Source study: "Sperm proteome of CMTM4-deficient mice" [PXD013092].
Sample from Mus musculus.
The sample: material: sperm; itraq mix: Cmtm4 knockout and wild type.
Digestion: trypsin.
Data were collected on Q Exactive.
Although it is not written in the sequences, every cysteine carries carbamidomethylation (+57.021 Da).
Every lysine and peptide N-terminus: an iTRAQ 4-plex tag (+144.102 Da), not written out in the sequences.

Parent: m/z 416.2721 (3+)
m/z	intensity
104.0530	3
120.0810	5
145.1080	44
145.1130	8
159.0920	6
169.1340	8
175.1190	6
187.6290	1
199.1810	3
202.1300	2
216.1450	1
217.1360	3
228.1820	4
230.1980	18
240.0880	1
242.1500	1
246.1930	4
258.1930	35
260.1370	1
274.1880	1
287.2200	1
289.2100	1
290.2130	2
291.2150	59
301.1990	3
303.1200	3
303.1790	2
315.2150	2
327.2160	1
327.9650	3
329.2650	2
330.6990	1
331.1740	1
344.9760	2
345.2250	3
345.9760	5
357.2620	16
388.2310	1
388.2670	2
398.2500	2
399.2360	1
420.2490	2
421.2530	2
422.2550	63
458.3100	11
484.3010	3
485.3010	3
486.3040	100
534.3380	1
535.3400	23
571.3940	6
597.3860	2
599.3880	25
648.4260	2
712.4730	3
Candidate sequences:
#1 IVEILLMK - 0.99
Mods: only the fixed ones; Mass error: -2.3 ppm; Share of listed intensity explained: 80%; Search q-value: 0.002; Neutral mass: 1245.794 Da
Explained peaks:
  104.0530 M immonium
  145.1080 tag ion
  230.1980 a1
  258.1930 b1
  274.1880 y1-NH3
  291.2150 y1
  329.2650 a2
  357.2620 b2
  422.2550 y2
  458.3100 a3
  486.3040 b3
  535.3400 y3
  571.3940 a4
  599.3880 b4
  648.4260 y4
  712.4730 b5